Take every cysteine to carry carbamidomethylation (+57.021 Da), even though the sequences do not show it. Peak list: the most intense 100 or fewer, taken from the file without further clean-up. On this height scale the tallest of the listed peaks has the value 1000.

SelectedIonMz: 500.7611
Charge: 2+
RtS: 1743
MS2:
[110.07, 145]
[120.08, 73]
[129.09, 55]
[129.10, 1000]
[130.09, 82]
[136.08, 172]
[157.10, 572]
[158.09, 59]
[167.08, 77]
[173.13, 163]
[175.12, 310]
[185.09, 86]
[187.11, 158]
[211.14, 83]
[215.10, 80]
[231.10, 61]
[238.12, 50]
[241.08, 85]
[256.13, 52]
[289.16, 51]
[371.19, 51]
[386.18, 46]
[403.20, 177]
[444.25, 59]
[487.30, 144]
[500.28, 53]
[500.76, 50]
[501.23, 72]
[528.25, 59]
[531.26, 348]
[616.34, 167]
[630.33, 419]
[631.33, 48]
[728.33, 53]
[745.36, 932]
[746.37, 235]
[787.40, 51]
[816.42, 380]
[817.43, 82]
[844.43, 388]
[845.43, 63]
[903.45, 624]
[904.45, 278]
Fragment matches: 175.12 [y1+], 289.16 [y3+], 403.20 [y4+], 531.26 [y5+], 630.33 [y6+], 745.36 [y7+], 844.43 [y8+], 157.10 [b2+], 371.19 [b4+], 158.09 [y1-NH3+], 386.18 [y4-NH3+], 728.33 [y7-NH3+], 129.10 [a2+], 500.76 [precursor++], 187.11 [internal VD-CO], 215.10 [internal VD], 631.33 [y6+ isotope], 746.37 [y7+ isotope], 845.43 [y8+ isotope]
Ranking:
1) GVVDVQNGGR (99%)
Chemical formula: C40H69N15O15; Calculated mass: 999.5098 Da; Intensity explained: 62%; Protein's organism: Solanum lycopersicum; Measured neutral mass: 999.508 Da

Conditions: The sample comes from Solanum lycopersicum. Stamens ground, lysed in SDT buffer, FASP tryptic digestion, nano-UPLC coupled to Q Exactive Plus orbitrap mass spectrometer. Recorded for this sample: strain: Micro-Tom; material: stamens from 10 mm floral buds. Enzyme used for proteolysis: trypsin.